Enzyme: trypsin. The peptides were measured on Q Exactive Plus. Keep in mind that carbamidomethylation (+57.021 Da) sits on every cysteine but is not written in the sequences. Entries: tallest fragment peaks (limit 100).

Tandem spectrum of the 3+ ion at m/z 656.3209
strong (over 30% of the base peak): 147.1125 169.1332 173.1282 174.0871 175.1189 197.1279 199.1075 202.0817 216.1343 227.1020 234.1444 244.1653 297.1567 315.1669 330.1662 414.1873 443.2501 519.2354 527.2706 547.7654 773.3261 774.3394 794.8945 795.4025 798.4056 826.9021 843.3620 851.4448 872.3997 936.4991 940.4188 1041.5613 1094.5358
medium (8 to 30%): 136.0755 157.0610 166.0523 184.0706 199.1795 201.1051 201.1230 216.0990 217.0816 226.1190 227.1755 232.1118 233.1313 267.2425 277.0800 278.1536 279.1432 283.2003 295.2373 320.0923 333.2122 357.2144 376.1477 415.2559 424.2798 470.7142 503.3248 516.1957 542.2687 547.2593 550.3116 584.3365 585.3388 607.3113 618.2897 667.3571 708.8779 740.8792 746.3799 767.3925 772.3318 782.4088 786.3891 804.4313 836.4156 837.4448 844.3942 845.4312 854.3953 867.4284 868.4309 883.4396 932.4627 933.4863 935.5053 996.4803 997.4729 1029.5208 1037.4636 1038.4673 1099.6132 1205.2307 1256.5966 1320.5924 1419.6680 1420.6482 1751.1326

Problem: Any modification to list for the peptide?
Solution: Yes, record oxidation on M6.

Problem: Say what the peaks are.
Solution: y1 +K (147.1125) | y2 +S (234.1444) | y3 +V (333.2122) | y5 +AV (503.3248) | y10 (1099.6132) | y10^2+ (550.3116) | y12^2+ +FS (667.3571) | y13^2+ +M(ox) (740.8792) | y14^2+ +D (798.4056) | y15^2+ +G (826.9021) | y16^2+ +L (883.4396) | b2 +NS (202.0817) | b3 +L (315.1669) | b16^2+ (867.4284) | y2-18 (216.1343) | y4-17 (415.2559) | y13-64^2+ (708.8779) | y16-64^2+ (851.4448) | b2-18 (184.0706) | b3-18 (297.1567) | a2 (174.0871) | int. GDM(ox) (320.0923) | int. AVVS (357.2144)

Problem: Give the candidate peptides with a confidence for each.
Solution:
  NSLGDM(ox)FSPIRDDAVVSK [99%]

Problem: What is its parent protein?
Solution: Protein NEDD1 (Nedd1, P33215), residues 404 to 421.

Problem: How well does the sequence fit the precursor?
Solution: The m/z should be 656.3228 in theory, so the error is -2.9 ppm.